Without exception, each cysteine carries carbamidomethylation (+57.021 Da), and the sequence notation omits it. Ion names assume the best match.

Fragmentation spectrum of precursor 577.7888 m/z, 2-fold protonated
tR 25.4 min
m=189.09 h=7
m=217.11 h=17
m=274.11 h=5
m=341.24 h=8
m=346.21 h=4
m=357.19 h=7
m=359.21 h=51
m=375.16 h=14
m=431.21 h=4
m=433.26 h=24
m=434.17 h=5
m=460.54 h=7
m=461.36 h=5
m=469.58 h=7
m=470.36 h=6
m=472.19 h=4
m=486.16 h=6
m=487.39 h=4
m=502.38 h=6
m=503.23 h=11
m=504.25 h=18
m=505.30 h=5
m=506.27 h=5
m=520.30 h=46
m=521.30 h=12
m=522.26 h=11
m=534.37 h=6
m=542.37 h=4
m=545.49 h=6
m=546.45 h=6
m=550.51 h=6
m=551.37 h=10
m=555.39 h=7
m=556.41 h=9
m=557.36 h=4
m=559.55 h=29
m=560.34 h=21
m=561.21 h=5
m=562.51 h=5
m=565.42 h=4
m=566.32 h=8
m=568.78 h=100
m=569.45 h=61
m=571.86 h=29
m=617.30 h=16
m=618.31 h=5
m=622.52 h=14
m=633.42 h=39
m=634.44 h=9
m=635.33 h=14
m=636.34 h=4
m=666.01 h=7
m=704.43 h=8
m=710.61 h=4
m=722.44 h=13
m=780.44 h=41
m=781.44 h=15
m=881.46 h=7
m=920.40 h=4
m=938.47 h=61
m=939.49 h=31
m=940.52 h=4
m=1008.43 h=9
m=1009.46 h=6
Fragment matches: p-H2O++ 568.78, y9+ 938.47, y5+ 520.30, y7+ 780.44, y6+ 633.42, y9+ 13C 939.49, y4+ 433.26, b5-H2O+ 504.25, b2+ 217.11, b6-H2O+ 617.30, y7+ 13C 781.44, b6+ 635.33, b4+ 375.16, b7+ 722.44, y5+ 13C 521.30, y5-NH3+ 503.23, b5+ 522.26, b10+ 1008.43, y6+ 13C 634.44, b7-H2O+ 704.43, y8+ 881.46, b4-H2O+ 357.19, a2+ 189.09, b10+ 13C 1009.46, y10++ 534.37, y5-H2O+ 502.38, y4+ 13C 434.17, b6-H2O+ 13C 618.31, b5-H2O+ 13C 505.30, b3+ 274.11, y3+ 346.21, b6+ 13C 636.34
Proposed sequence: SEGTFLSSAQK [very strong, 99%]
PTMs: none
Chemical formula: C49H79N13O19
Monoisotopic mass: 1153.5615 Da
Explained intensity: 62%
Backbone bonds with an ion: 9 of 10
Neutral mass: 1153.563 Da

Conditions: Synthetic tryptic peptide pools, 1 h LC gradient, Orbitrap Fusion Lumos, DDA with HCD, ion trap CID, ETD fragmentation methods. Fragmentation was done with CID. Fragments were measured at unit resolution, so match them within 0.5 m/z. These are synthetic peptides, not a digest.